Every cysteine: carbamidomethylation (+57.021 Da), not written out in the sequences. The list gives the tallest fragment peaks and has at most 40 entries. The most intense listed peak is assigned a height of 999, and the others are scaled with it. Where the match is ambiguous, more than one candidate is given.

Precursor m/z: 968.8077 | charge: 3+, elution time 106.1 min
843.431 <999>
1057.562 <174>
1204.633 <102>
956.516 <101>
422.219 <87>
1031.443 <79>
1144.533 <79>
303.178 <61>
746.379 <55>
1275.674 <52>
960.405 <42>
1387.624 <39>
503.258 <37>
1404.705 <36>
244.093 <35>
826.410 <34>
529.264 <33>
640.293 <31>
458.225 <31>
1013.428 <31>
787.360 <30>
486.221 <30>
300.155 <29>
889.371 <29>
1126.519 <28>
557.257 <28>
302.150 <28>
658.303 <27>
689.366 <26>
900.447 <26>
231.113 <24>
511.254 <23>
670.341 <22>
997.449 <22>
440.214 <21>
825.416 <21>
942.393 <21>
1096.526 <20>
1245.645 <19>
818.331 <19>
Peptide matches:
* GLTDAAECAAAIGEGLEAFTIPGSVAEQR (prob. 0.99)
Modified residues: only the fixed ones; Elemental formula: C123H198N34O45S; Monoisotopic mass: 2903.3971 Da; Explained intensity: 91%; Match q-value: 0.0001; Precursor neutral mass: 2903.401 Da
Interpreted peaks:
843.431 <999> y8
1057.562 <174> y10
1204.633 <102> y11
956.516 <101> y9
422.219 <87> y8++
1031.443 <79> b11
1144.533 <79> b12
303.178 <61> y2
746.379 <55> y7
1275.674 <52> y12
960.405 <42> b10
1387.624 <39> b15
503.258 <37> y4
1404.705 <36> y13
244.093 <35> int(GEG)
826.410 <34> y8-NH3
529.264 <33> b6
640.293 <31> b7-H2O
458.225 <31> b5
1013.428 <31> b11-H2O
787.360 <30> n/a
486.221 <30> n/a
300.155 <29> int(IGE)
889.371 <29> b9
1126.519 <28> b12-H2O
557.257 <28> n/a
302.150 <28> n/a
658.303 <27> b7
689.366 <26> y6
900.447 <26> n/a
231.113 <24> n/a
511.254 <23> b6-H2O
670.341 <22> n/a
997.449 <22> n/a
440.214 <21> b5-H2O
825.416 <21> y8-H2O
942.393 <21> b10-H2O
1096.526 <20> n/a
1245.645 <19> n/a
818.331 <19> b8

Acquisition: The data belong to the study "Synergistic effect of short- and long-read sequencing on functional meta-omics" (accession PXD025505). Sample details: organism: human gut metagenome; material: feces; clinical group: healthy; extract: protein fraction from sequential DNA/RNA/protein extraction, in-gel tryptic digest. The proteins had been digested by trypsin. MS instrument: Q Exactive HF.